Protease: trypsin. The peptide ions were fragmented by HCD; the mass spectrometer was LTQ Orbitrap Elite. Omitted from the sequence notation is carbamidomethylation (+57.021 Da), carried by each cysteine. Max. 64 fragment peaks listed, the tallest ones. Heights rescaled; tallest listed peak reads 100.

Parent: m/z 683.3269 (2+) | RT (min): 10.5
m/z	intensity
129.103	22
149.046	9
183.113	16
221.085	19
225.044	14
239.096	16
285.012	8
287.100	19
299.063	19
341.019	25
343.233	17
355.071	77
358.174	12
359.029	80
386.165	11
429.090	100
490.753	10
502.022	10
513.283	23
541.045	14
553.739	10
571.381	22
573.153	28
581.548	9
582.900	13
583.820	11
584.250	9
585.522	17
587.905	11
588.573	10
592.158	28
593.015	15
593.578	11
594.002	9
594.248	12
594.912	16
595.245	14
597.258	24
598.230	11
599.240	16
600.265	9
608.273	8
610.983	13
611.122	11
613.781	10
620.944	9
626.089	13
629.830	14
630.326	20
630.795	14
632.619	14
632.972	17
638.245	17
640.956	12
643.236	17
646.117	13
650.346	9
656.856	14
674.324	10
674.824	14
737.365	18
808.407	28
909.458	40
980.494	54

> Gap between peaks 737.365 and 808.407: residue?
The step is 71.042; alanine (A) has residue mass 71.037 and matches it.

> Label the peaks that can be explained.
y5+ 513.283, y6+ 650.346, y7+ 737.365, y8+ 808.407, y9+ 909.458, y10+ 980.494, y10++ 490.753, b3+ 287.100, b4+ 386.165, a4+ 358.174, prec-H2O++ 674.324, prec-NH3++ 674.824

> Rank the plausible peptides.
GDNVATASHPSGPR
How sure: confident, 99%

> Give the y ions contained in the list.
y5, y6, y7, y8, y9 and y10.

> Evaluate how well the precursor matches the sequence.
From the calculated m/z, 683.3289, an error of -3.0 ppm follows.

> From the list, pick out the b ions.
b3 and b4.

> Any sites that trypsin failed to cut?
No, none.